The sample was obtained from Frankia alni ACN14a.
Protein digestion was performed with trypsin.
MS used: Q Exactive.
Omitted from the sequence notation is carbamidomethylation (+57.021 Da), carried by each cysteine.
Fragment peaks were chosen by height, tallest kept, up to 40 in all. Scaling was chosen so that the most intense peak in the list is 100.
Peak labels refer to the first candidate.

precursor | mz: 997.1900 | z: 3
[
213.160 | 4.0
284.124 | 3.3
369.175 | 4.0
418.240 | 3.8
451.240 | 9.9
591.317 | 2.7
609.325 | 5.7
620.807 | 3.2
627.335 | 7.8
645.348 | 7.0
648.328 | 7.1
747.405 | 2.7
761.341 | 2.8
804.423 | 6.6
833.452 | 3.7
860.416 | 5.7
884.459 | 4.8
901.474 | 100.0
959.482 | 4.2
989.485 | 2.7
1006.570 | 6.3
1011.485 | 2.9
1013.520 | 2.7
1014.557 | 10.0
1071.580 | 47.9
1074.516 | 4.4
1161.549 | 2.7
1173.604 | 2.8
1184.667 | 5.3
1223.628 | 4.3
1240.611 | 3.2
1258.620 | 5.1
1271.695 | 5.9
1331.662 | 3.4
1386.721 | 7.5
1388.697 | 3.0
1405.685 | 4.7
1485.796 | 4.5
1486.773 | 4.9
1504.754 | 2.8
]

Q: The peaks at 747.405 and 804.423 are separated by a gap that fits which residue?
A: The spacing comes out at 57.018. That corresponds to glycine (G), residue mass 57.021.

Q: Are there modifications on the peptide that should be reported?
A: No, nothing to report.

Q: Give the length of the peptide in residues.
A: Length: 30 residues.

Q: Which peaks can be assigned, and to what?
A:
901.474,y9
1071.580,y11
1014.557,y10
451.240,y9++
627.335,b6-H2O
1386.721,y14
648.328,y6
645.348,b6
804.423,y8
1271.695,y13
1184.667,y12
1258.620,b13
1405.685,b14
1485.796,y15
213.160,b2
369.175,internal EPAA
418.240,y4
1240.611,b13-H2O
1504.754,b15
747.405,y7
1013.520,b10

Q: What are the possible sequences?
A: VLTTTEPAAESTGFVVDSLGLPGVTEATAR, 90%